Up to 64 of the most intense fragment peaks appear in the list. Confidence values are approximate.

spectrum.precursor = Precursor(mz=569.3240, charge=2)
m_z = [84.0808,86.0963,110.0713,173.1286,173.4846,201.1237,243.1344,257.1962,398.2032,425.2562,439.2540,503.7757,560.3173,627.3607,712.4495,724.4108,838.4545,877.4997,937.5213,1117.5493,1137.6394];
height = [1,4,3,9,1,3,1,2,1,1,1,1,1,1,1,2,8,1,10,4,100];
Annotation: y(3) at 398.2032, y(6) at 724.4108, y(7) at 838.4545, y(8) at 937.5213, b(2) at 201.1237, b(6) at 627.3607, b(8) at 877.4997, b(8)²⁺ at 439.2540, b(9)²⁺ at 503.7757, y(2)-H2O at 243.1344, a(2) at 173.1286, p-H2O²⁺ at 560.3173, p at 1137.6394, immonium L/I at 86.0963, immonium H at 110.0713
Best match: SLVNGRLHEL
Match probability: 0.99
PTMs: none; Elemental formula: C49H84N16O15; Theoretical neutral mass: 1136.6302 Da; Error: +2.8 ppm; Intensity explained: 93%; Bonds covered: 7 of 9; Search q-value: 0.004; Source protein: MICAL-like protein 1 (MICALL1, Q8N3F8); Species: Homo sapiens; Stretches of unproven order: S1-L2, G5-R6

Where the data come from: Taxonomy: Homo sapiens. Sample conditions: run type: fraction series; strain: SK-N-MC expressing HLA-A*02:01; material: cells; health: Ewing sarcoma; treatment: untreated; extract: HLA class I peptides (bb7.2 immunoprecipitation); fraction: 10. Protease digestion: not performed. The data come from Orbitrap Fusion.